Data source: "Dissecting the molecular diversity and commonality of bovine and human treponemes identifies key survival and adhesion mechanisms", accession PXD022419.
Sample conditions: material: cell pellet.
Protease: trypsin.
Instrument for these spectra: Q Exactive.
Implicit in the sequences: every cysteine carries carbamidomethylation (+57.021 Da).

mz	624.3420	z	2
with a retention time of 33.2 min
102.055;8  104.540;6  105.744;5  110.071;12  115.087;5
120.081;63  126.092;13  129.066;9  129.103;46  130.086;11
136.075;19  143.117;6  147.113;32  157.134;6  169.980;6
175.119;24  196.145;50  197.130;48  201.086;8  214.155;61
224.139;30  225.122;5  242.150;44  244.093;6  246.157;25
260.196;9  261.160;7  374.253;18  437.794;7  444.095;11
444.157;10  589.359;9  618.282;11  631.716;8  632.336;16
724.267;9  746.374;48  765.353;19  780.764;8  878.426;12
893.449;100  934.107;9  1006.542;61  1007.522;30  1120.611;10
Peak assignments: 147.11 y1; 374.25 y3; 632.34 y5; 746.37 y6; 893.45 y7; 1006.54 y8; 242.15 b2; 129.10 y1-H2O; 130.09 y1-NH3; 224.14 b2-H2O; 225.12 b2-NH3; 214.16 a2; 201.09 internal EA; 244.09 internal NE; 261.16 internal IF; 102.06 immonium E; 120.08 immonium F
Ranked matches:
1. QLIFNEEARK: 50%
2. QLLFNEEARK: 50%
These differ only by I and L, which have the same mass.